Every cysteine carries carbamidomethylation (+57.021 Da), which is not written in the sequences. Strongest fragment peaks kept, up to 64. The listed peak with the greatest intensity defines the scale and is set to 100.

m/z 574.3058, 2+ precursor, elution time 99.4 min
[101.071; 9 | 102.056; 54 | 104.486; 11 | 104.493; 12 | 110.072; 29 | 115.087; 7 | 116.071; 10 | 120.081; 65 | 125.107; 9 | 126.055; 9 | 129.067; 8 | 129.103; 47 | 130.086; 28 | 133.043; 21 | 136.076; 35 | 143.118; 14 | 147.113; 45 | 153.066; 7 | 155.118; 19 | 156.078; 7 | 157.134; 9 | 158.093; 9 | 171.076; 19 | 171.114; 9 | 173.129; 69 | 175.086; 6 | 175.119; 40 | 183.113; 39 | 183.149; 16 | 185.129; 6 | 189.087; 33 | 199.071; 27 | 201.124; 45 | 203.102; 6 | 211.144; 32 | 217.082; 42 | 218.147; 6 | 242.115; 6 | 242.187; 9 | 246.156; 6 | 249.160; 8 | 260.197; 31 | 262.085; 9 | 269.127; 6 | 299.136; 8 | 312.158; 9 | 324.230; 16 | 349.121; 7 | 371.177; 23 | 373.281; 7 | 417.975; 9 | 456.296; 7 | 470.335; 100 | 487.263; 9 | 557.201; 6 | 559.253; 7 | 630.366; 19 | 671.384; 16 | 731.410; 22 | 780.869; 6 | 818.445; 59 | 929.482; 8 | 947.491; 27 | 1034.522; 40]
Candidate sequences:
1) LSESTCPLLK, 99%
PTMs: only the fixed ones
Formula: C49H86N12O17S
Theoretical neutral mass: 1146.5955 Da
Precursor mass error: +1.4 ppm
Matched intensity: 67%
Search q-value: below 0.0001
Matched peaks:
102.056	E immonium
129.103	y1-H2O
130.086	y1-NH3
133.043	C(cam) immonium
147.113	y1
171.076	internal-ST-H2O
173.129	a2
183.113	b2-H2O
183.149	internal-PL-CO
189.087	internal-ST
199.071	internal-SE-H2O
201.124	b2
211.144	internal-PL
217.082	internal-SE
242.187	y2-H2O
260.197	y2
262.085	internal-TC
312.158	b3-H2O
324.230	internal-PLL
349.121	internal-STC
371.177	internal-CPL
373.281	y3
470.335	y4
630.366	y5
731.410	y6
818.445	y7
929.482	y8-H2O
947.491	y8
1034.522	y9

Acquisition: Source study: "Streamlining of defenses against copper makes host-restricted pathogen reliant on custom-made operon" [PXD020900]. The sample under study is from Bordetella bronchiseptica. Sample conditions: material: cells; medium: Stainer-Scholte medium. Enzyme used for proteolysis: trypsin. Source instrument: Q Exactive.